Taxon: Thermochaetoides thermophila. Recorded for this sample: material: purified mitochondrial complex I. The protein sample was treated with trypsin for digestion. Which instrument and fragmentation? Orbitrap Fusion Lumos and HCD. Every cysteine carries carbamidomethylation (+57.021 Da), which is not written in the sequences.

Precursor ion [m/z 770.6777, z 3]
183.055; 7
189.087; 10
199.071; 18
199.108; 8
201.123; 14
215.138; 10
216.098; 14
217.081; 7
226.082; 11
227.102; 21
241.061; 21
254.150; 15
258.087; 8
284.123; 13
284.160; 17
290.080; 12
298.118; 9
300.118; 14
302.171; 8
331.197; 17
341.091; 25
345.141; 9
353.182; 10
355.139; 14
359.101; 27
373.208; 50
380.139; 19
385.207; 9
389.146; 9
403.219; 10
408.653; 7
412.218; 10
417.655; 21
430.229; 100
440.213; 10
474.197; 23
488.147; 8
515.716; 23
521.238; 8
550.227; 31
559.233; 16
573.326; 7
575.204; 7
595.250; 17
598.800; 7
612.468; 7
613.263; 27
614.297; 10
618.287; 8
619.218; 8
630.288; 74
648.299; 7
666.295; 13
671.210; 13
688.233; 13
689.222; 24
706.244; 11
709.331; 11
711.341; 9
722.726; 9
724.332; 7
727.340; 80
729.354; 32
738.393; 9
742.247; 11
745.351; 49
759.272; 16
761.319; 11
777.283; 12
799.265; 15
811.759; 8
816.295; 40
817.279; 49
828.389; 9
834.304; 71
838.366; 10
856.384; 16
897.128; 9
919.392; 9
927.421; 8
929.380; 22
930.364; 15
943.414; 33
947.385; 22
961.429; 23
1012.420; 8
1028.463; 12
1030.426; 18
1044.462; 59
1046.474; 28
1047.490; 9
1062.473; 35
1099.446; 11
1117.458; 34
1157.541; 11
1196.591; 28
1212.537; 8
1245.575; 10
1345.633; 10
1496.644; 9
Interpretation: QSCENSAGLTSLTSEPW[Dioxidation]GPEK
How sure: 90%
Other candidates: none
Chemical formula: C95H148N26O39S
Calculated monoisotopic mass: 2309.0118 Da
Error: -0.2 ppm
Matched intensity: 60%
Bond coverage: 12 of 20
Source protein: Uncharacterized protein (CTHT_0052320, G0SDM6)
Position in protein: 293-313
Protein's organism: Chaetomium thermophilum
Residues the ladder does not order: Q1-S2, C3-N5, T10-L12, S14-E15, P19-K21
Interpreted peaks: y3+ at 373.21; y4+ at 430.23; y5+ at 648.30; y6+ at 745.35; y8+ at 961.43; y9+ at 1062.47; b2+ at 216.10; b5+ at 619.22; b6+ at 706.24; b7+ at 777.28; b8+ at 834.30; b9+ at 947.39; y4-H2O+ at 412.22; y5-H2O+ at 630.29; y6-H2O+ at 727.34; y7-H2O+ at 856.38; y8-H2O+ at 943.41; y9-H2O+ at 1044.46; y10-H2O+ at 1157.54; y12-H2O+ at 1345.63; b2-NH3+ at 199.07; b3-NH3+ at 359.10; b4-NH3+ at 488.15; b6-H2O+ at 688.23; b6-NH3+ at 689.22; b7-H2O+ at 759.27; b8-H2O+ at 816.30; b8-NH3+ at 817.28; b9-H2O+ at 929.38; b9-NH3+ at 930.36; b10-H2O+ at 1030.43; b11-H2O+ at 1117.46; a9+ at 919.39; int(TS) at 189.09; int(EP-CO) at 199.11; int(SL) at 201.12; int(LT) at 215.14; int(SE) at 217.08; int(EP) at 227.10; int(GPE) at 284.12; int(LTS-H2O) at 284.16; int(CE) at 290.08; int(LTS) at 302.17; int(TSLT) at 403.22